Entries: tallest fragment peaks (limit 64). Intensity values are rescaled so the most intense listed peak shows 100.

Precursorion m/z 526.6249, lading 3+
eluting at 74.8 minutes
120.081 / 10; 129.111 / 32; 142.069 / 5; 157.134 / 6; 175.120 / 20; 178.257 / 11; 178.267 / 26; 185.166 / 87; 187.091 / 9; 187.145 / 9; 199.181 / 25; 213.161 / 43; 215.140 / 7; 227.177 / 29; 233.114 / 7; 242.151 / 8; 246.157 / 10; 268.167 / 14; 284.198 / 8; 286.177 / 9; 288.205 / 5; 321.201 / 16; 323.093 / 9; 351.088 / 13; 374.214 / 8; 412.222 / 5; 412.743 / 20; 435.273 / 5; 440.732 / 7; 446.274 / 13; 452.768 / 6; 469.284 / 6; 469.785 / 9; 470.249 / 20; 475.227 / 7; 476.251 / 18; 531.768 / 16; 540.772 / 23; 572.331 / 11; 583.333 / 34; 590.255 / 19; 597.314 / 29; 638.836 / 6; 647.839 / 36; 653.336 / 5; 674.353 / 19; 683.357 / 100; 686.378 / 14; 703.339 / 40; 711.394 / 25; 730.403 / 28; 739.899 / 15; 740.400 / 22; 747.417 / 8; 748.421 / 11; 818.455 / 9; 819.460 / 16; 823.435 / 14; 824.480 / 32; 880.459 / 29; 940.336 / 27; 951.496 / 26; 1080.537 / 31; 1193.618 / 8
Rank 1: VLATIEAGHNHFLR 0.99
PTMs: none; Bond coverage: 13 of 13; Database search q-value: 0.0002; Organism: Rhizobium etli
Labelled peaks:
175.12,y1
288.21,y2
435.27,y3
572.33,y4
686.38,y5
823.44,y6
412.22,y6(2+)
880.46,y7
440.73,y7(2+)
951.50,y8
476.25,y8(2+)
1080.54,y9
540.77,y9(2+)
1193.62,y10
597.31,y10(2+)
647.84,y11(2+)
683.36,y12(2+)
739.90,y13(2+)
213.16,b2
284.20,b3
531.77,y9-18(2+)
638.84,y11-18(2+)
674.35,y12-18(2+)
185.17,a2
187.15,internal-TI-28
215.14,internal-TI
268.17,internal-LAT-18
286.18,internal-LAT
120.08,immonium F
740.40,y13(2+) M+1

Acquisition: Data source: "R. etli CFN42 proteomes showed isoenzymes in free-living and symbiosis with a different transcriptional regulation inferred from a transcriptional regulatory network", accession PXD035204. The biological source of the sample is Rhizobium etli CFN 42. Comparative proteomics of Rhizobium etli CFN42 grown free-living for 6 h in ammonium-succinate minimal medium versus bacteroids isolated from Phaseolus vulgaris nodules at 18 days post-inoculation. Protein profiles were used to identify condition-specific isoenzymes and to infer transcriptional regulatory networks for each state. Sample conditions: strain: CFN42; material: bacteroids from root nodules; setting: symbiosis with Phaseolus vulgaris; time: 18 days post-inoculation. The proteins underwent trypsin digestion. Mass spectrometer: LTQ. Fragmentation method: HCD.